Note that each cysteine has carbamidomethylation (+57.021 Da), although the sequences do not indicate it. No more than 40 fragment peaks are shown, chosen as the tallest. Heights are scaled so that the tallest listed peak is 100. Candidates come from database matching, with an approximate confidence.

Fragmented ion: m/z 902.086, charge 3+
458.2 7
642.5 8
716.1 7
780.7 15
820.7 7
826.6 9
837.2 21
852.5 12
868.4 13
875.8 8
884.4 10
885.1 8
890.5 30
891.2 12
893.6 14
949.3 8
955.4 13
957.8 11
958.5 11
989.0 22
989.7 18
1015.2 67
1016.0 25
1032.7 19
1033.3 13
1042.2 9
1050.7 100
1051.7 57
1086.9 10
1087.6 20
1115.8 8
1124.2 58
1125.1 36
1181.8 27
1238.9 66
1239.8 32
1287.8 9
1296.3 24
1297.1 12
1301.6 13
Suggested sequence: IDNDFANELIEFSTGYEHGEYIK
Probability: 0.99
Mods: none
Cleavages seen: 12 of 22
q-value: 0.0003
Measured neutral mass: 2703.236 Da
What each peak is:
mz,ion
458.2,b4
642.5,y11^2+
716.1,y12^2+
780.7,y13^2+
837.2,y14^2+
884.4,y15-18^2+
893.6,y15^2+
957.8,y16^2+
1015.2,y17^2+
1032.7,b9
1050.7,y18^2+
1124.2,y19^2+
1181.8,y20^2+
1238.9,y21^2+
1296.3,y22^2+

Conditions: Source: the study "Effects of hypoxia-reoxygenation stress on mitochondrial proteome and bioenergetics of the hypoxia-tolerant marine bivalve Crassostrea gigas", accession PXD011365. Organism of origin: Magallana gigas. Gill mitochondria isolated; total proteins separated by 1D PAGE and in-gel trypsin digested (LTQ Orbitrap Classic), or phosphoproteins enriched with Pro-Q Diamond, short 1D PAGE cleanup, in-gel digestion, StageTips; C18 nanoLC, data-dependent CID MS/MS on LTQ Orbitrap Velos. Sample conditions: material: gill mitochondria; extract: phosphoprotein-enriched mitochondrial proteins. The protein sample was treated with trypsin for digestion. The peptide ions were fragmented by CID. Expect fragment mass errors of up to 0.5 m/z.